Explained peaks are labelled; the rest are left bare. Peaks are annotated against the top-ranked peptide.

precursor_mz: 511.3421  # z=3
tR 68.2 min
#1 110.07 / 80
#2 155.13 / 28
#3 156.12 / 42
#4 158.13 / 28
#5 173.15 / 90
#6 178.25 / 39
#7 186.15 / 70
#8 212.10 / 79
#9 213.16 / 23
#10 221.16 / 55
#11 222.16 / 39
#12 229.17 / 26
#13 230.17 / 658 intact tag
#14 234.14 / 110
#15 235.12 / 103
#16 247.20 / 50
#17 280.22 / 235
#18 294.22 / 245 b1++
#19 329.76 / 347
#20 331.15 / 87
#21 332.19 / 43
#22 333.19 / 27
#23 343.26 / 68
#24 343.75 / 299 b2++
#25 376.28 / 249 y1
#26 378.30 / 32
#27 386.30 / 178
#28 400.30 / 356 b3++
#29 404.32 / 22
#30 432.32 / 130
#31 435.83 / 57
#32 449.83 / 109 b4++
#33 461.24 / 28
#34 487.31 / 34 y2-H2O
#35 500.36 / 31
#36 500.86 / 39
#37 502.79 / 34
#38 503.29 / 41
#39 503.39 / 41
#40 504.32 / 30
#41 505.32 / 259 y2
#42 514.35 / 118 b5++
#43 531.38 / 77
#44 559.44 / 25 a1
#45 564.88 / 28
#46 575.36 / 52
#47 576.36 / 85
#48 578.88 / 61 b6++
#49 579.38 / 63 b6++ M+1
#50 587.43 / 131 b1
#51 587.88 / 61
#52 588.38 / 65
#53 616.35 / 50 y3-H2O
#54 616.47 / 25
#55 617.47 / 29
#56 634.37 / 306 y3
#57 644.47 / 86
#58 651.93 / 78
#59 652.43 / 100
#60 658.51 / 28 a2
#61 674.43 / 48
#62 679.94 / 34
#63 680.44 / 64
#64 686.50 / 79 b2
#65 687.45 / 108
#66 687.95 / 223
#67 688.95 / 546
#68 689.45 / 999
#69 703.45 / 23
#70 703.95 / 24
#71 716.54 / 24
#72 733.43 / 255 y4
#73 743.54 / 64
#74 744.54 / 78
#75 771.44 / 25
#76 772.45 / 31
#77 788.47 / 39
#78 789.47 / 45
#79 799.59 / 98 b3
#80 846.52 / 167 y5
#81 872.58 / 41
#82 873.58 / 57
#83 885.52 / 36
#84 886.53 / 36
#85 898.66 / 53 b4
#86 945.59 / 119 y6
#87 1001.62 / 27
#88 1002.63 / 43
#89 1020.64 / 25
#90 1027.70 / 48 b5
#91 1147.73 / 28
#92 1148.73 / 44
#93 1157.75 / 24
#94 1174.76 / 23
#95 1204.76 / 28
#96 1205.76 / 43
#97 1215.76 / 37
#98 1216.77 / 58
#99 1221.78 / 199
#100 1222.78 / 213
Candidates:
#1 [+229.1629]-K[+229.1629]VLVEEK[+229.1629] [0.99]
Mods: a TMT 6/10/11-plex tag on the N-terminus, a TMT 6/10/11-plex tag on K1 and a TMT 6/10/11-plex tag on K7 | Elemental formula: C62[13C]12H129N12[15N]3O18 | Calculated mass: 1530.9954 Da | Error: +5.9 ppm | Bonds covered: 6 of 6 | Observed mass: 1531.004 Da | Stretches of unproven order: none

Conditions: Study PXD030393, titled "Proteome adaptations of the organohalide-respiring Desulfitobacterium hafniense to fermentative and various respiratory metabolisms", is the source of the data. Sample source (organism): Desulfitobacterium hafniense DCB-2. Conditions of this sample: strain: DCB-2; material: cells; extract: OFF-Gel peptide fraction; fraction: 07. For digestion, trypsin was used. The instrument in this experiment was Orbitrap Fusion Lumos; ions were fragmented by HCD.